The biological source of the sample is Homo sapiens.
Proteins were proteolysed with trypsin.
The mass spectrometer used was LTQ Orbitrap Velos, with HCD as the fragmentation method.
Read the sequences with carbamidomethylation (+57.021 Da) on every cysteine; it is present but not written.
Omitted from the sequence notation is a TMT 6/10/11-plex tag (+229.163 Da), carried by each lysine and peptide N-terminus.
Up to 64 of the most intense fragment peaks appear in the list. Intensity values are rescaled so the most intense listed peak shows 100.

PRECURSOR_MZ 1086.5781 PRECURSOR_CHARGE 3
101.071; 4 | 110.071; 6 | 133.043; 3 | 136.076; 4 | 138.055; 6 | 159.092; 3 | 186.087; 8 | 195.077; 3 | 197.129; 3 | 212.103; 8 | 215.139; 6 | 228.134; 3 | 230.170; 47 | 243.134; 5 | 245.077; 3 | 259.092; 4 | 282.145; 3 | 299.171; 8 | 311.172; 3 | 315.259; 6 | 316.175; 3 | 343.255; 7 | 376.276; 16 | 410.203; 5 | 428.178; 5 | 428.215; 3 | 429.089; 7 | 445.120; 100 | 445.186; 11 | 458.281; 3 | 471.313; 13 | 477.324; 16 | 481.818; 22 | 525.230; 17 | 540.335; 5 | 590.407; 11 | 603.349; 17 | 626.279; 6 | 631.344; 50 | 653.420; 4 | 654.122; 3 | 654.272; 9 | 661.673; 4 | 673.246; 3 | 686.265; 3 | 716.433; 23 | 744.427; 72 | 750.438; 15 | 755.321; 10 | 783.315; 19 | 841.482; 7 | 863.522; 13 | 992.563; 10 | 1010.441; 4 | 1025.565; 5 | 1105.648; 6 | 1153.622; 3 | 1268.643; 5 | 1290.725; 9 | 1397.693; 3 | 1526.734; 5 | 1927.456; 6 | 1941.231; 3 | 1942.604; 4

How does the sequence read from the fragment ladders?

The neutral mass of the precursor (m/z 1086.5781, 3+) is 3256.712 Da.

In the y series, reading runs from the C-terminus and begins at water plus a proton (19.018):
y1 376.276: +357.258 = K(+229.16)
y2 477.324: +101.048 = T
y3 590.407: +113.083 = L/I
y4 750.438: +160.031 = C(+57.02)
y5 863.522: +113.084 = L/I
y6 992.563: +129.041 = E
y7 1105.648: +113.085 = L/I
y9 1290.725: +185.077 = maybe A + N, or G + Q; order not shown
Interval from the last y ion to the full peptide (MH+): 1966.99 = an unread stretch

Take a proton (1.007) as the start and read the b series from the N-terminus:
b1 343.255: +342.248 = L/I with the terminal +229.16
b2 471.313: +128.058 = Q
b3 631.344: +160.031 = C(+57.02)
b4 744.427: +113.083 = L/I
b5 841.482: +97.055 = P
b7 1025.565: +184.083 = maybe P + S; order not shown
b8 1153.622: +128.057 = Q
b9 1268.643: +115.021 = D
b10 1397.693: +129.050 = E
b11 1526.734: +129.041 = E

From b 1526.734, y 1290.725 and the neutral mass: 441.27 = an unread stretch

Combined: LQCLP[gap 184.083]QDEE[gap 441.27][gap 185.077]LELCLTK. These steps give only the mass of each gap. Read L as L or I.

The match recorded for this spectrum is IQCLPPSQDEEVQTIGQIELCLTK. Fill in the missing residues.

184.083 Da is PS, whose residues add up to 184.085.
441.27 Da is VQTI, whose residues add up to 441.259.
185.077 Da is GQ, whose residues add up to 185.080.
The whole peptide comes to 3256.709 Da, against 3256.712 measured.

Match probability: 0.99
Ion assignments: 744.427 = b4, 631.344 = b3, 230.170 = whole tag, 716.433 = a4, 525.230 = int. PPSQD, 603.349 = a3, 376.276 = y1, 477.324 = y2, 750.438 = y4, 471.313 = b2, 863.522 = y5, 590.407 = y3, 992.563 = y6, 1290.725 = y9, 654.272 = int. PPSQDE, 186.087 = int. GQ, 299.171 = int. IGQ, 343.255 = b1, 841.482 = b5, 215.139 = int. TI, 315.259 = a1, 1105.648 = y7, 410.203 = int. PPSQ, 428.178 = int. PSQD, 1268.643 = b9, 1025.565 = b7, 243.134 = int. IE, 1526.734 = b11, 101.071 = Q immonium, 259.092 = int. EE, 197.129 = int. TI-H2O, 1153.622 = b8, 282.145 = int. PPS, 686.265 = int. PSQDEE, 228.134 = int. VQ, 1397.693 = b10, 133.043 = C(cam) immonium, 428.215 = int. GQIE, 245.077 = int. DE